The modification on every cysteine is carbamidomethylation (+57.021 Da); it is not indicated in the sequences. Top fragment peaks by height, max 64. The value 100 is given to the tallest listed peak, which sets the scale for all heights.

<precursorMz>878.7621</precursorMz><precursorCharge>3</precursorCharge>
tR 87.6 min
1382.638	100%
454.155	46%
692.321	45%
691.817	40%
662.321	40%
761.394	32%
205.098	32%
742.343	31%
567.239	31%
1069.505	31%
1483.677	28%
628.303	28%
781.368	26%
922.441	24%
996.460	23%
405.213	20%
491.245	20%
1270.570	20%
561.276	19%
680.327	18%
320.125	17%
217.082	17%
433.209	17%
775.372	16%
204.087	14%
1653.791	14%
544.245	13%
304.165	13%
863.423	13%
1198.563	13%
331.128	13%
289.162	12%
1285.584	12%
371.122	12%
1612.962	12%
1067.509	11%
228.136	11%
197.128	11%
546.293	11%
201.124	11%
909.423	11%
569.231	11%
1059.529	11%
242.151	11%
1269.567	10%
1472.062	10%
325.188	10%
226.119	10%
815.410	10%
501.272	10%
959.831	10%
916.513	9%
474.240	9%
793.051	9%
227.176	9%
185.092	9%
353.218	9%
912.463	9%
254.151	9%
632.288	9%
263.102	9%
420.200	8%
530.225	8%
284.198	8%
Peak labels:
y3 +GGR: 289.162
y4 +M: 420.200
y5 +A: 491.245
y6 +H: 628.303
y7 +F: 775.372
y8 +F: 922.441
y9 +F: 1069.505
y10 +E: 1198.563
y11 +S: 1285.584
y12 +P: 1382.638
y12++: 691.817
y13 +T: 1483.677
y13++: 742.343
y15 +GL: 1653.791
b2 +GF: 205.098
b3 +V: 304.165
b4 +E: 433.209
b5-NH3: 530.225
a4: 405.213
internal LAG: 242.151
internal ENS: 331.128
y12++ 13C: 692.321
Putative IDs: {"GFVENSYLAGLTPSEFFFHAMGGR": 0.90}
Error: +10.3 ppm
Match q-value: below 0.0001
Order not shown by the fragments: G1-F2, N5-A9, G10-L11, G22-R24

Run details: Enzyme used for proteolysis: trypsin. Frag. method: HCD.